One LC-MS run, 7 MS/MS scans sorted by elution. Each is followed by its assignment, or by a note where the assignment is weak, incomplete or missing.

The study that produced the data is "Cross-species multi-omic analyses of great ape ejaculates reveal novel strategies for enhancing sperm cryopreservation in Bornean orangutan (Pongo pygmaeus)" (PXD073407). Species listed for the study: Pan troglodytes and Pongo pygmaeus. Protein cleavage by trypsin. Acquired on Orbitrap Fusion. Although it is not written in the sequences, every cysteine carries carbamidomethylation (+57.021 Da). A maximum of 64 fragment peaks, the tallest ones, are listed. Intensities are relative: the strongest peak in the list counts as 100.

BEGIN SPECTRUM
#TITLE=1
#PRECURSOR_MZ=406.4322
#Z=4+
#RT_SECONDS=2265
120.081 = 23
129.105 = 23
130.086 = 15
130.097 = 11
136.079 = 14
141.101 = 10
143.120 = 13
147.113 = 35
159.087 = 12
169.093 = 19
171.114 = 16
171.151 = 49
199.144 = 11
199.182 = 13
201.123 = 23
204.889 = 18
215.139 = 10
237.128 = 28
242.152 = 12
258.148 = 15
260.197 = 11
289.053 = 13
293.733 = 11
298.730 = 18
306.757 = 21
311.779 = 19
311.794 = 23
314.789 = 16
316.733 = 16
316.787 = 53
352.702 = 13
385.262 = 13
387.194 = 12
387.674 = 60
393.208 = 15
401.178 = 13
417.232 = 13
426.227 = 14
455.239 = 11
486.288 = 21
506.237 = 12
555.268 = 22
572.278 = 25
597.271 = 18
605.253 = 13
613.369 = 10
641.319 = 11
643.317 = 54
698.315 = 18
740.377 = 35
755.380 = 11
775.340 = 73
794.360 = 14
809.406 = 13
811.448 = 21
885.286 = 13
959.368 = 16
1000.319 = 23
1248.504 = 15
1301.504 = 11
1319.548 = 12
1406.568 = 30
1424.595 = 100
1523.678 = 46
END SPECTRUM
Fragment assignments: none
Putative peptide: not identified

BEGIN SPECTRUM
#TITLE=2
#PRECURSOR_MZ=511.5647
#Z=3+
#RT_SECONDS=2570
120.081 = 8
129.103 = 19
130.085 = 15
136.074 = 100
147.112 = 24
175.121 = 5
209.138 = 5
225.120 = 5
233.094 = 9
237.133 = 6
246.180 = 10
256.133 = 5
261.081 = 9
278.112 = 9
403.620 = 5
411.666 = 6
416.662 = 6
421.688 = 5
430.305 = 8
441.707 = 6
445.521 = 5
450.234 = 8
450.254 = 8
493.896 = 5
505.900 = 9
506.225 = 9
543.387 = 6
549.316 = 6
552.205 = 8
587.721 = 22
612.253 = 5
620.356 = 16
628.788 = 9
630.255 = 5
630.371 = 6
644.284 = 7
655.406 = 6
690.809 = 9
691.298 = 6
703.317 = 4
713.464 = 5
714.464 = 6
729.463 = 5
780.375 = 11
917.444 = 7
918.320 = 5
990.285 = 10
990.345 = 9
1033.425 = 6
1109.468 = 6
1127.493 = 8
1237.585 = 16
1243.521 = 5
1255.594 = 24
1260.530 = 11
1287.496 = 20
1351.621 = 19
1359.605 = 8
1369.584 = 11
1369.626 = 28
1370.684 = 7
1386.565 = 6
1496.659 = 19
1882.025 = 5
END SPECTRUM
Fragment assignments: 147.112 -> y1 +K | 246.180 -> y2 +V | 430.305 -> y4 +AL | 543.387 -> y5 +I | 1255.594 -> y12 | 1369.626 -> y13 +N | 278.112 -> b2 +YN | 1287.496 -> b12 | 1386.565 -> b13 +V | 129.103 -> y1-18 | 130.085 -> y1-17 | 1237.585 -> y12-18 | 1351.621 -> y13-18 | 1369.584 -> b13-17 | 505.900 -> precursor-17^3+ | 136.074 -> imm(Y)
Putative peptide: YNSATEGNDIALVK and a calcium ion in place of two protons (+37.947 Da), position not fixed by the fragments
Estimated probability: 40%

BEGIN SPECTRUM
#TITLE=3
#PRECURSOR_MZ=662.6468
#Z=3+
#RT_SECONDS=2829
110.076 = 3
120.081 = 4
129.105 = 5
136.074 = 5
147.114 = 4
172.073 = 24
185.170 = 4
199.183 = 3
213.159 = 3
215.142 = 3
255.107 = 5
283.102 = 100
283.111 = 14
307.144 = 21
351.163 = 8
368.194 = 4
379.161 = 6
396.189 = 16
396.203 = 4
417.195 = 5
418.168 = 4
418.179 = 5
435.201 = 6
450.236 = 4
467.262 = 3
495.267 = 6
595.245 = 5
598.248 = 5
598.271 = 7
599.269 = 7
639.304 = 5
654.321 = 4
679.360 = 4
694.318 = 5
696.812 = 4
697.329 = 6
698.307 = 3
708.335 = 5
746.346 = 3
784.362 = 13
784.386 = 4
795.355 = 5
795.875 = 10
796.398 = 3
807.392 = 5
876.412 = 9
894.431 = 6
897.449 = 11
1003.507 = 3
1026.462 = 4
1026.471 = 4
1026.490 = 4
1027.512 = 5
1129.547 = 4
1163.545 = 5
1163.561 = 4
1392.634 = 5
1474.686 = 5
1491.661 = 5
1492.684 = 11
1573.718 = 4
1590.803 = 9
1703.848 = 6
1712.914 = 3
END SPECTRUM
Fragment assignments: 147.114 -> y1 +K | 307.144 -> y2 +C | 435.201 -> y3 +Q | 598.271 -> y4 +Y | 697.329 -> y5 +V | 784.362 -> y6 +S | 897.449 -> y7 +I | 1026.490 -> y8 +E | 1163.545 -> y9 +H | 639.304 -> y10^2+ +N | 1392.634 -> y11 +D | 696.812 -> y11^2+ | 1491.661 -> y12 +V | 746.346 -> y12^2+ | 795.875 -> y13^2+ +V | 1703.848 -> y14 +L | 172.073 -> b2 +NG | 283.102 -> b3 +Q[Ammonia-loss] | 396.189 -> b4 +L | 418.179 -> y3-17 | 1474.686 -> y12-17 | 1573.718 -> y13-17 | 379.161 -> b4-17 | 255.107 -> a3 | 368.194 -> a4 | 213.159 -> int LV | 136.074 -> imm(Y)
Putative peptide: NGQ[Ammonia-loss]LVVDNHEISVYQCK
Estimated probability: 60%
Also possible: N[Ammonia-loss]GQLVVDNHEISVYQCK (15%)
The doubt is over which residue is modified.

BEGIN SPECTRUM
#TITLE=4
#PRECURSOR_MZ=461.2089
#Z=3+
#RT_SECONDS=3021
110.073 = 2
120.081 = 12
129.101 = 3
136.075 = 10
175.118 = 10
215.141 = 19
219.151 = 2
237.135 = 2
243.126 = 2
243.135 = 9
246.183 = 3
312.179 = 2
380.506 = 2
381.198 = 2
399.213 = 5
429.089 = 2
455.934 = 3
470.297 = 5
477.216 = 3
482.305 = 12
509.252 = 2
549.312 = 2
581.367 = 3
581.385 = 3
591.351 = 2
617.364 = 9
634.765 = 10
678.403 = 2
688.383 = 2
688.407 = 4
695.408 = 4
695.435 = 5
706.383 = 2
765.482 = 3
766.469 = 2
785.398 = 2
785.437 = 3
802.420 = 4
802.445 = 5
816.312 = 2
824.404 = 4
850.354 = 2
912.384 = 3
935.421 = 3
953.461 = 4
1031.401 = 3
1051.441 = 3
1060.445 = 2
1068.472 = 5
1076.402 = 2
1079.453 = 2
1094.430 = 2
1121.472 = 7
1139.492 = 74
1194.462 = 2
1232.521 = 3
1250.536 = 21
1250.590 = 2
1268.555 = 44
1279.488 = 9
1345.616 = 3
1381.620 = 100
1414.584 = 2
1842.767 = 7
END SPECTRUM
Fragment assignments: 175.118 -> y1 +R | 824.404 -> y7 | 477.216 -> y8^2+ +E | 1068.472 -> y9 +D | 1139.492 -> y10 +A | 380.506 -> y10^3+ | 1268.555 -> y11 +E | 634.765 -> y11^2+ | 243.135 -> b2 +LE | 935.421 -> y8-18 | 1051.441 -> y9-17 | 1121.472 -> y10-18 | 1250.536 -> y11-18 | 215.141 -> a2 | 1381.620 -> precursor
Putative peptide: LEADEVAAQLER + a calcium ion in place of two protons (+37.947 Da) (site open)
Estimated probability: 80%

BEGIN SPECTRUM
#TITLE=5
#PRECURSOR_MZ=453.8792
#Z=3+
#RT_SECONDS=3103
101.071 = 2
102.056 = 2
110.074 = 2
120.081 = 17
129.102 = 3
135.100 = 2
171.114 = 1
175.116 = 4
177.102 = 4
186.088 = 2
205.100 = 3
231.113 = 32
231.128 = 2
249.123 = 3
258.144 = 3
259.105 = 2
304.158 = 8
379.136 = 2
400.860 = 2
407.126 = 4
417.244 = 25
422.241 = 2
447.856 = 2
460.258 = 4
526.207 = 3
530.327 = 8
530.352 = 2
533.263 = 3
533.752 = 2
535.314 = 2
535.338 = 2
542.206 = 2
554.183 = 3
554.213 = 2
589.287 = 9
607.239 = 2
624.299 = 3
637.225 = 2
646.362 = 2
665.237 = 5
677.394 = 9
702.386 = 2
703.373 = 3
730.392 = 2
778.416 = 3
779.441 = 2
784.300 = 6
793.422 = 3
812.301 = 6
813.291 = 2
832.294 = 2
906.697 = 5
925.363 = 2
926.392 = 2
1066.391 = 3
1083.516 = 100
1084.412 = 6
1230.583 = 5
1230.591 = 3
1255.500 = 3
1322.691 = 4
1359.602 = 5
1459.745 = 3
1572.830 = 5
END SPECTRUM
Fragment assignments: 175.116 -> y1 +R | 304.158 -> y2 +E | 417.244 -> y3 +L | 530.327 -> y4 +L | 677.394 -> y5 +F | 1083.516 -> y9 | 1230.591 -> y10 +F | 533.752 -> y9-17^2+ | 259.105 -> b2-18 | 812.301 -> b7-18 | 102.056 -> a1 | 249.123 -> a2 | 407.126 -> int N[Ammonia-loss]GDH | 120.081 -> imm(F)
Putative peptide: EFN[Ammonia-loss]GDHFLLER
Estimated probability: 70%

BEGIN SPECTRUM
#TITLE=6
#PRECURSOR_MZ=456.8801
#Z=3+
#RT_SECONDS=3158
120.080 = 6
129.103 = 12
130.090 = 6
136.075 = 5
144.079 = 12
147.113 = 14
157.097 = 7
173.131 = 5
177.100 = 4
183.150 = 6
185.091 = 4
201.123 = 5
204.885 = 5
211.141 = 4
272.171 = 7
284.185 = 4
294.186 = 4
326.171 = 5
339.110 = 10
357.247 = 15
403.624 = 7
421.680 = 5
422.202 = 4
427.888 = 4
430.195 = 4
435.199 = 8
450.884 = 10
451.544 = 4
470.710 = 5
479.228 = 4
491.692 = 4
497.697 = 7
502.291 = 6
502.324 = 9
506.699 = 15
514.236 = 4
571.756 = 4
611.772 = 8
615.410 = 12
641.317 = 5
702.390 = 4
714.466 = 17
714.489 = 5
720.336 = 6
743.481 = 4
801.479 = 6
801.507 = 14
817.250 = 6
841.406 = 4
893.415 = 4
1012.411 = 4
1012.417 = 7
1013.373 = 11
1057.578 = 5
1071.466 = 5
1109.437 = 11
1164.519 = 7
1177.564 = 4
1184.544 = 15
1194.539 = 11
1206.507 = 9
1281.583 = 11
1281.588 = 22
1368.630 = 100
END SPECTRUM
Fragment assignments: 147.113 -> y1 +K | 357.247 -> y3 +PI | 1071.466 -> y9 | 1184.544 -> y10 +I | 1281.588 -> y11 +P | 641.317 -> y11^2+ | 185.091 -> b2 +SP | 1012.411 -> b9 | 1109.437 -> b10 +P | 129.103 -> y1-18 | 841.406 -> b8-18 | 157.097 -> a2 | 450.884 -> precursor-18^3+ | 1368.630 -> precursor | 326.171 -> int PID | 120.080 -> imm(F)
Putative peptide: SPIDTFPTDPIK + a calcium ion in place of two protons (+37.947 Da) (site open)
Estimated probability: 90%

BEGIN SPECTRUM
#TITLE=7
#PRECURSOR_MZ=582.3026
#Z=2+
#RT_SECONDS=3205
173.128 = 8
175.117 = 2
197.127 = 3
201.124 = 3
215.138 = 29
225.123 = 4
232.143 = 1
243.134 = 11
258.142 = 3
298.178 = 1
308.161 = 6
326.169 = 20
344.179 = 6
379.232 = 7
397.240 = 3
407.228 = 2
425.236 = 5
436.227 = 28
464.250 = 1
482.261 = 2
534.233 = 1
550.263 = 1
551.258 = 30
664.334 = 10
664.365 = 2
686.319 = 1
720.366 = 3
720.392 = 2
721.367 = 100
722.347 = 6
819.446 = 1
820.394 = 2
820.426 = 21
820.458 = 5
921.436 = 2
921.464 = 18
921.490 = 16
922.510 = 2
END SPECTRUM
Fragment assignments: 175.117 -> y1 +R | 232.143 -> y2 +G | 436.227 -> y4 +GF | 551.258 -> y5 +N[Deamidated] | 664.334 -> y6 +I | 721.367 -> y7 +G | 820.426 -> y8 +V | 921.490 -> y9 +T | 243.134 -> b2 +EL | 344.179 -> b3 +T | 534.233 -> y5-17 | 225.123 -> b2-18 | 326.169 -> b3-18 | 425.236 -> b4-18 | 482.261 -> b5-18 | 215.138 -> a2 | 173.128 -> int TV-28 | 201.124 -> int TV | 258.142 -> int TVG
Putative peptide: ELTVGIN[Deamidated]GFGR
Estimated probability: 99%